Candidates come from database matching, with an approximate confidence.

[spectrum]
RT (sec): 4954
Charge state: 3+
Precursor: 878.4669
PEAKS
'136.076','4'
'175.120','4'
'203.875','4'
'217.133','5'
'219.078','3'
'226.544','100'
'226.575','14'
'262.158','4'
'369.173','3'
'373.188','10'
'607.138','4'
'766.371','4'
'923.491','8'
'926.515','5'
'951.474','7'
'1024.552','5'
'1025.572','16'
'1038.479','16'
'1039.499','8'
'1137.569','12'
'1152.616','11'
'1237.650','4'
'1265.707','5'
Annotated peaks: 175.120 = y1 +R; 766.371 = y6; 951.474 = y8 +GQ; 1038.479 = y9 +S; 1137.569 = y10 +V; 926.515 = b8; 1025.572 = b9 +V; 373.188 = internal PFQ
Call: IIHLTFSNVPFQVVSGQQSTFQR, probability 90%
Intensity explained: 29% | Bonds covered: 7 of 22 | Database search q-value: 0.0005 | Observed mass: 2632.379 Da | Order taken from the database: I1-N8, P10-V13, G16-Q17, Q18-Q22

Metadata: Biological source: Fomitopsis pinicola. The digestion used trypsin. What were the spectra measured on? Orbitrap Exploris 480.